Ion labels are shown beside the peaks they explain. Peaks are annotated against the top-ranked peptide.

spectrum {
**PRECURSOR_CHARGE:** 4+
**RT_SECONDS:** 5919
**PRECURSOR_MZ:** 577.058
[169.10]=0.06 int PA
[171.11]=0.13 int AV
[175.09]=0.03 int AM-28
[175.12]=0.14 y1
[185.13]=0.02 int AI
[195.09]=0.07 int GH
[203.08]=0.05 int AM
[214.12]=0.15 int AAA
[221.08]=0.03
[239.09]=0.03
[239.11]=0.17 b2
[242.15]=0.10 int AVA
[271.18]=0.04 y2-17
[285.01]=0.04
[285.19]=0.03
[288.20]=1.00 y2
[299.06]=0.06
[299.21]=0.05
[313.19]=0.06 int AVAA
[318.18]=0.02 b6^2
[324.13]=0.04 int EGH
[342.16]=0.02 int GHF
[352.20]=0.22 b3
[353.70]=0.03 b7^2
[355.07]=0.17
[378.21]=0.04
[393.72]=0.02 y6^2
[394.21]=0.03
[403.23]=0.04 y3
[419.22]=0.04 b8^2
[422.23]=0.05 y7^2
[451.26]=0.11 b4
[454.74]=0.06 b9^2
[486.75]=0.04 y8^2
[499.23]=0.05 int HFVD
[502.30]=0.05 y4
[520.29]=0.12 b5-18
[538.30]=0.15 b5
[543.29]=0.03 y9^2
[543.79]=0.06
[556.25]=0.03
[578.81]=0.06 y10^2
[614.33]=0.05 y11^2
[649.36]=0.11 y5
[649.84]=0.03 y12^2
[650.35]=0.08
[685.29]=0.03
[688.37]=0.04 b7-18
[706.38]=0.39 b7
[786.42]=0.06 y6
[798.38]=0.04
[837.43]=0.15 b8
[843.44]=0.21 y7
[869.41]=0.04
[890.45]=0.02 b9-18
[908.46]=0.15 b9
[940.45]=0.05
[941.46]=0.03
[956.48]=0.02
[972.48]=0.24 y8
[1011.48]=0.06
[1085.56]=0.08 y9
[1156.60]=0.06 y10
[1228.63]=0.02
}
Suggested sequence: THLVSPAMAVAAAIEGHFVDIR
Certainty: 0.99
PTMs: none
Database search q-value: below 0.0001
From protein: 3-isopropylmalate dehydratase large subunit (leuC, A0A0K2GK01)
Position in protein: 443-464
Measured neutral mass: 2304.203 Da
Order not shown by the fragments: T1-H2

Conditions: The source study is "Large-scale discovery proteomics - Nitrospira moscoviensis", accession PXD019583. The sample under study is from Nitrospira moscoviensis. Experimental condition: run type: fraction series; strain: M-1; genome: NZ_CP011801.1; material: cells; medium: NOB mineral salts medium with nitrite; setting: membrane bioreactor, steady state; extract: soluble protein fraction, high pH reversed-phase fractionated; fraction: high pH fraction 8. Cleavage enzyme: trypsin. The experiment used Q Exactive as its mass spectrometer.